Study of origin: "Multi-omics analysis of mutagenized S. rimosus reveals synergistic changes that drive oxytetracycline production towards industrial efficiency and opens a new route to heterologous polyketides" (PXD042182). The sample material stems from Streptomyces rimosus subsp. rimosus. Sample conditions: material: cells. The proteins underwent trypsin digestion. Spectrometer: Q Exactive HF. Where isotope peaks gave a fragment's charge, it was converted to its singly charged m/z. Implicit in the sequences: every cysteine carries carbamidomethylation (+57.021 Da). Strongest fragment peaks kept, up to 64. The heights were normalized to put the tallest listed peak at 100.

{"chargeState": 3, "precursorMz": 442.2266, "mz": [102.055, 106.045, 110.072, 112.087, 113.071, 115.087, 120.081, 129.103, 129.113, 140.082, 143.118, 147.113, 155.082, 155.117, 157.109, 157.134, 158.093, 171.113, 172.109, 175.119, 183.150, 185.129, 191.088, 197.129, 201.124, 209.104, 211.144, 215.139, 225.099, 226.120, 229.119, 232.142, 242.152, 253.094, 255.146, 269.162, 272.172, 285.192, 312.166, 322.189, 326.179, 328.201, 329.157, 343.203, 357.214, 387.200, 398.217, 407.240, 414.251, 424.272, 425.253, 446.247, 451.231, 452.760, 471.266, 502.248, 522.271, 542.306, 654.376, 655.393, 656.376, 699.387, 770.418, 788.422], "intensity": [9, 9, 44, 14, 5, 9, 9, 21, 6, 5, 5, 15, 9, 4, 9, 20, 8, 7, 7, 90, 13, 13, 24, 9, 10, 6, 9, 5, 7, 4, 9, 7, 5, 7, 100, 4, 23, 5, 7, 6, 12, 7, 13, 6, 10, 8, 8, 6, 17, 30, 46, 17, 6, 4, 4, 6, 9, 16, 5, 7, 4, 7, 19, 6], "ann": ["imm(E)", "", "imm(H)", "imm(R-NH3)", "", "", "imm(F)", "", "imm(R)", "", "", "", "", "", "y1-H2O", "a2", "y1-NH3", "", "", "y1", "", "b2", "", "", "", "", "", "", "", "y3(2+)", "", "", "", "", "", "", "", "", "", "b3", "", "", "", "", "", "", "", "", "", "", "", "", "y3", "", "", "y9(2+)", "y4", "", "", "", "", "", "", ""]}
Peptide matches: {"IAHPPSAEAFER": 0.90}
Mods: none | Molecular formula: C59H89N17O18 | Calculated monoisotopic mass: 1323.6571 Da | Error: +0.6 ppm | Matched intensity: 30% | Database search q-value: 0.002 | From protein: Arginine decarboxylase (speA, A0ABY3ZH06) | Species: Streptomyces rimosus | Precursor neutral mass: 1323.658 Da | Order not fixed by the main ion series: I1-A2, P4-E8, F10-E11